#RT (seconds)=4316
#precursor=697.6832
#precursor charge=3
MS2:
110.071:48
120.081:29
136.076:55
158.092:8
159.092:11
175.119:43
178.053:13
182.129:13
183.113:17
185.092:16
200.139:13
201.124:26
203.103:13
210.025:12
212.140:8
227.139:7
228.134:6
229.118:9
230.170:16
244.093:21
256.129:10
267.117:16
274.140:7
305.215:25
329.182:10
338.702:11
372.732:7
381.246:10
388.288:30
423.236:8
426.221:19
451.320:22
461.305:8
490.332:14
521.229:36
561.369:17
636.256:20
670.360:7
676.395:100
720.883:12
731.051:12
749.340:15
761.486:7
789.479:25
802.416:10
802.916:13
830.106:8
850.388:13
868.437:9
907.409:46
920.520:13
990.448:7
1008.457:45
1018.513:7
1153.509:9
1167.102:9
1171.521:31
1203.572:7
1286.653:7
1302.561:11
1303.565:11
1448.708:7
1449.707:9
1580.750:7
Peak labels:
136.076,immonium Y
158.092,y1-NH3
159.092,immonium W
175.119,y1
201.124,DI-CO internal
229.118,DI internal
244.093,GAD internal
305.215,intact tag
338.702,b4²⁺
490.332,b2
521.229,y3
561.369,b3
636.256,y4
676.395,b4
749.340,y5
761.486,a5
789.479,b5
850.388,y6
907.409,y7
920.520,b6
990.448,y8-H2O
1008.457,y8
1153.509,y9-H2O
1171.521,y9
1302.561,y10
1303.565,y10 isotope
Possible peptides: {"K[+304.2071]GADIMYTGTLDC[+57.0215]WR": "very likely"}
Mods: a TMTpro tag on K1 and carbamidomethylation on C13
Molecular formula: C85[13C]7H144N22[15N]2O27S2
Monoisotopic mass: 2090.0250 Da
Mass error: +1.3 ppm
Intensity explained: 57%
Cleavages seen: 12 of 14
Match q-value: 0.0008
Protein's organism: Mus musculus
Order not shown by the fragments: K1-G2, C13-W14

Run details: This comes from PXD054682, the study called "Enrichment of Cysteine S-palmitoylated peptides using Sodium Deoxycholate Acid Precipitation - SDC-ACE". Species in the dataset: Acyrthosiphon pisum and Mus musculus. The sample: material: tissue membrane protein fraction (pooled TMT mix of six tissues); tmt channels: kidney, heart, brain, liver, brown adipose tissue, white adipose tissue (2 replicates each), tissue mixture; extract: SDC-ACE enriched de-palmitoylated peptides; method: TMTpro labelling, high pH RP fractionation, Orbitrap Exploris 480, HCD; fraction: high pH fraction 04. Enzyme: trypsin. Fragmentation technique: HCD.